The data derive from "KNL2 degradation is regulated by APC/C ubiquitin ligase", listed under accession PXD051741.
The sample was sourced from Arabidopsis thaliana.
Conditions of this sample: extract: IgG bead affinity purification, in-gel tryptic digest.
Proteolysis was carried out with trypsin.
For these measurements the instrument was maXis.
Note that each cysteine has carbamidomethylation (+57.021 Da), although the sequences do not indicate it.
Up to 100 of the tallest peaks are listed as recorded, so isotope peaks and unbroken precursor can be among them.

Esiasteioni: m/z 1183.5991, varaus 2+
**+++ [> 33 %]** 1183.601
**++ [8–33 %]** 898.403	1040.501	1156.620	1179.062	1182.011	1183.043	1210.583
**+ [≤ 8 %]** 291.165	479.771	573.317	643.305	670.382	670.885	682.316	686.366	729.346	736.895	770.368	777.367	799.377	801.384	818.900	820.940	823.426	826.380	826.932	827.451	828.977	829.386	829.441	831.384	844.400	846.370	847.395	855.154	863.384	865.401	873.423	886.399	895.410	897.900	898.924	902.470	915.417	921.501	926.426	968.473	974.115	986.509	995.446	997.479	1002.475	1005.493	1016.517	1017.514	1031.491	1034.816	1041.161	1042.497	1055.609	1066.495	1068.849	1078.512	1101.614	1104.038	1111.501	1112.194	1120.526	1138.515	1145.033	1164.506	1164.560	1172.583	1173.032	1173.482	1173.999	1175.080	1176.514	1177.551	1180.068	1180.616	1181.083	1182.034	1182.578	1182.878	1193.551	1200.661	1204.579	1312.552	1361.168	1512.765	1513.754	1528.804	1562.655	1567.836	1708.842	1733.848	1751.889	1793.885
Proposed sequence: AGQLWENPSQVPQSTGLPISEK (low)
Precursor neutral mass: 2365.184 Da
Fragment ions: 1183.601 = parent^2+ | 1156.620 = y11 | 1210.583 = b11 | 827.451 = y8-NH3 | 573.317 = y5 | 799.377 = b7 | 1793.885 = b17 | 1567.836 = y15 | 1175.080 = parent-NH3^2+ | 1193.551 = b11-NH3